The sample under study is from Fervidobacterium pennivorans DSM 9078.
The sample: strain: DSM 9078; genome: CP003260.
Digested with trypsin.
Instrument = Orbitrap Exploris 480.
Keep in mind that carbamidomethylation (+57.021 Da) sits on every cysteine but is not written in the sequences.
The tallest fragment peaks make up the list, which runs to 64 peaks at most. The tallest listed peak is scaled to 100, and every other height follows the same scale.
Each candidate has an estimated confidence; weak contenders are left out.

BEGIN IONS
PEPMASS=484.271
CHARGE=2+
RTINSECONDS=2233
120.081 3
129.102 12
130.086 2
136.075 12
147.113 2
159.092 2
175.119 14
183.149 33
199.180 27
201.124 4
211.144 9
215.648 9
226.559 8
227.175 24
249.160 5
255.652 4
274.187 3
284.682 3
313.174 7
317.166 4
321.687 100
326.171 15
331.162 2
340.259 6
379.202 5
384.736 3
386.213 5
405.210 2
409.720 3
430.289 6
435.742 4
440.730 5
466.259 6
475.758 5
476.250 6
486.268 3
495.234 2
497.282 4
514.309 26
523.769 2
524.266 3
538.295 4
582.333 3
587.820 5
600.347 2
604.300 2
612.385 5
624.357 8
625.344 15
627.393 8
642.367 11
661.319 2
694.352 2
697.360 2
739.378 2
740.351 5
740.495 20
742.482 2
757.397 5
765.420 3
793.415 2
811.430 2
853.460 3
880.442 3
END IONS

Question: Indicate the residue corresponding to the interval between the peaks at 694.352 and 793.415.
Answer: Peak-to-peak difference 99.063; matches valine (V), residue mass 99.068.

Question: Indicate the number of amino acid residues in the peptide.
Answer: 8 residues long.

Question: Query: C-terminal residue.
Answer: R, arginine.

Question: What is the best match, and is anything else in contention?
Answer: PIDPDRVR (confident, 99%)

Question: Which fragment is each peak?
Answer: 175.119 -> y1, 183.149 -> a2, 211.144 -> b2, 274.187 -> y2, 313.174 -> y5-17^2+, 321.687 -> y5^2+, 326.171 -> b3, 379.202 -> y6^2+, 405.210 -> b4-18, 430.289 -> y3, 435.742 -> y7^2+, 475.758 -> precursor-17^2+, 624.357 -> y5-18, 625.344 -> y5-17, 642.367 -> y5, 694.352 -> b6, 739.378 -> y6-18, 757.397 -> y6, 765.420 -> a7, 793.415 -> b7, 853.460 -> y7-17

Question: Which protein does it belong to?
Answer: GLUG motif-containing protein (Ferpe_1998, H9UEV3), residues 223 to 230.

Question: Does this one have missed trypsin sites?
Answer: Missed sites: 1, after R6.

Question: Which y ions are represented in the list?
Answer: y1, y2, y3, y5, y6 and y7.

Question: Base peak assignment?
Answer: m/z 321.687: y5^2+, the last 5 residues (PDRVR), charge 2+.